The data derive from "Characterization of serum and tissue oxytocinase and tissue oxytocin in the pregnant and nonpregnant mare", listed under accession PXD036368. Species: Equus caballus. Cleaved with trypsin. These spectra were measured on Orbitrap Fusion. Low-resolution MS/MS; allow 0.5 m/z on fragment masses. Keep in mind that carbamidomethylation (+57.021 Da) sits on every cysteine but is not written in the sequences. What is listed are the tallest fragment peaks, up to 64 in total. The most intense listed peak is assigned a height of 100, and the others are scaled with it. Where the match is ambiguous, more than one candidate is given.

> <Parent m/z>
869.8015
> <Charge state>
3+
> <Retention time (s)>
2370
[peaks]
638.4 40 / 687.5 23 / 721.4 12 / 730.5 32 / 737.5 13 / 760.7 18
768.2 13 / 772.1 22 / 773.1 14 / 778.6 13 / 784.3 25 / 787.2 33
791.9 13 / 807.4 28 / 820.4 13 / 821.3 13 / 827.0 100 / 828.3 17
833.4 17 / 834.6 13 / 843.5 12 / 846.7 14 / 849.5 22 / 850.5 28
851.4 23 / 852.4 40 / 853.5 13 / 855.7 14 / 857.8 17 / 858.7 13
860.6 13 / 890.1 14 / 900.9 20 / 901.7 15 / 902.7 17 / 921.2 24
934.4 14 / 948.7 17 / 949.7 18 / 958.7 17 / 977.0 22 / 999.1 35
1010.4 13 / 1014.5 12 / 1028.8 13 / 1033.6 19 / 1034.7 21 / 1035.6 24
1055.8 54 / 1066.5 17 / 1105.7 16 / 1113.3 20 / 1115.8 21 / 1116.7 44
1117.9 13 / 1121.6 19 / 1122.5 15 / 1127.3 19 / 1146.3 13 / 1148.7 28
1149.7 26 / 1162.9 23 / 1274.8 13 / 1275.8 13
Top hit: LTLAVGHLDDLPGALSNLSDLHAHK
Confidence in the match: 0.80
Runners-up: n/a
Ions assigned:
mz,ion
1055.8,y20^2+
787.2,y15^2+
730.5,y14^2+
807.4,y7
1148.7,b11
1035.6,b10
687.5,b14^2+
1162.9,b23^2+
1034.7,y9
1121.6,y10
1127.3,b22^2+
958.7,y18^2+
1122.5,y10 13C